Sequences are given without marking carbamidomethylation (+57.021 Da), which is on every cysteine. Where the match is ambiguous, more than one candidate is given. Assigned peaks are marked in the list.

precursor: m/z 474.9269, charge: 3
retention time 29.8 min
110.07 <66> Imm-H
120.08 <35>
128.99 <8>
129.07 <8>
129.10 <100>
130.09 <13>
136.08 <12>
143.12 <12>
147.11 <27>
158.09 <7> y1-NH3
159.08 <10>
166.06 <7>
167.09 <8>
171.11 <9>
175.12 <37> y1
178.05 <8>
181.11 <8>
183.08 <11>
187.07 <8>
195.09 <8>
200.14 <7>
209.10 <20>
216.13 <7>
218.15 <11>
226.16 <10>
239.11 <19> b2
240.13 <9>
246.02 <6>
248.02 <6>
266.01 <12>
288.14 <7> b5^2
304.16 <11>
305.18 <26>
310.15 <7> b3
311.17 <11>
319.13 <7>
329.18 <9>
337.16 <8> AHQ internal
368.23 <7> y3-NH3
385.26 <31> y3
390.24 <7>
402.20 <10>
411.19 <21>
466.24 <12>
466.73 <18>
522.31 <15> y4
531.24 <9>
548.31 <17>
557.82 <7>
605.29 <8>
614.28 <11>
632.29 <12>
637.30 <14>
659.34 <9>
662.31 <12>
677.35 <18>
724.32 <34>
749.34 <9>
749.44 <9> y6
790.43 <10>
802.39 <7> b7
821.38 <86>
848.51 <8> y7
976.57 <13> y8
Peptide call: THAHQVQVHPLR
ID confidence: 99%
Mods: none; Formula: C62H99N23O16; Theoretical neutral mass: 1421.7640 Da; Precursor mass error: -3.6 ppm; Matched intensity: 24%; Backbone bonds with an ion: 9 of 11; Precursor neutral mass: 1421.759 Da
Probably co-isolated: SKADETLESAKDK, 3+, precursor 474.57. Ions: 147.11 y1; 216.13 b2; 390.24 y3; 402.20 b4; 531.24 b5; 548.31 y5; 632.29 b6; 677.35 y6; 790.43 y7

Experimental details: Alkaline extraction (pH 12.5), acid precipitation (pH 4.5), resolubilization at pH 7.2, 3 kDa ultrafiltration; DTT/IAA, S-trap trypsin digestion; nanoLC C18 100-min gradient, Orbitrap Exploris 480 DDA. Sample details: organism: Brassica napus; material: rapeseed protein isolate; extract: alkaline extraction, acid precipitation, soluble at pH 7.2, ultrafiltration 3 kDa. Proteins were digested with trypsin. Recorded with HCD fragmentation (instrument: Orbitrap Exploris 480).